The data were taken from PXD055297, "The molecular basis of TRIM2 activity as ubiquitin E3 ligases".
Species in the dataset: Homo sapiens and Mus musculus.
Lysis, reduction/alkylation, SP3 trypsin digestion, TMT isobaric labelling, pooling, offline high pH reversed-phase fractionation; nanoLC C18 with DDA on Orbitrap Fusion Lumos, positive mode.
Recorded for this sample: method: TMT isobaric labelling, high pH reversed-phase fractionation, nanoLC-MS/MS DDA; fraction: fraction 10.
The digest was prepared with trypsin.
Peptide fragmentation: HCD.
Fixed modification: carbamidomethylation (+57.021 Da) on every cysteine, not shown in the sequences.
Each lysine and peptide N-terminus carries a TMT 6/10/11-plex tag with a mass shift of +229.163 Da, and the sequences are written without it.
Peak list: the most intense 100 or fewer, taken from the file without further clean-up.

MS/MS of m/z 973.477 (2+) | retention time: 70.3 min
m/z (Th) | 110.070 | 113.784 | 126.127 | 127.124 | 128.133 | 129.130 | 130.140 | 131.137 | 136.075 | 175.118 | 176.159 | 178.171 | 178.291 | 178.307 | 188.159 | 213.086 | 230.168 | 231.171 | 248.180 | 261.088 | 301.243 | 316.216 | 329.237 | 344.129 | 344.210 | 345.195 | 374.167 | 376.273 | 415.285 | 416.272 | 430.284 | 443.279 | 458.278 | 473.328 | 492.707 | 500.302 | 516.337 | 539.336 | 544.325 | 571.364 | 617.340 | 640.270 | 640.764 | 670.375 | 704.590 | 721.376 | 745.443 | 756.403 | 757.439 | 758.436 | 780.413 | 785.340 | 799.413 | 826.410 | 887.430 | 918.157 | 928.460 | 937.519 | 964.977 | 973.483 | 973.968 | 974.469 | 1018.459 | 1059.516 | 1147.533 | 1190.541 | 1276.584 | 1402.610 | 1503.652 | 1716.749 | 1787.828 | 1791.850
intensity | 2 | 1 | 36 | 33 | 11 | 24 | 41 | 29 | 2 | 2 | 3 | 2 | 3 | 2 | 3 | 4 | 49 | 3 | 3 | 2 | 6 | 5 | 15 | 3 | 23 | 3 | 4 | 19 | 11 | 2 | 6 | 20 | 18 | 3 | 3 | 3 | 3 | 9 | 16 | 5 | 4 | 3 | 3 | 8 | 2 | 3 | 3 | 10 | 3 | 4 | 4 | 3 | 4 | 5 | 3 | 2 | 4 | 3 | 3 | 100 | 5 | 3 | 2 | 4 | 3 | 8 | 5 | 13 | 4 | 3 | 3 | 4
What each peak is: 376.273 = y1 | 539.336 = y2 | 670.375 = y3 | 799.413 = y4 | 928.460 = y5 | 1190.541 = y7 | 1402.610 = y9 | 1503.652 = y10 | 344.210 = b1 | 443.279 = b2 | 544.325 = b3 | 756.403 = b5 | 887.430 = b6 | 1147.533 = b8 | 1276.584 = b9 | 316.216 = a1 | 415.285 = a2 | 516.337 = a3 | 213.086 = PD internal | 261.088 = ME internal | 136.075 = imm. Y | 230.168 = cleaved tag | 126.127 = tag reporter | 127.124 = tag reporter | 128.133 = tag reporter | 129.130 = tag reporter | 130.140 = tag reporter | 131.137 = tag reporter | 231.171 = cleaved tag M+1
ID: NVTPDMMEEMYK (confidence 99%)
Matched intensity: 60%; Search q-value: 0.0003; Organism: Mus musculus; Observed mass: 1944.939 Da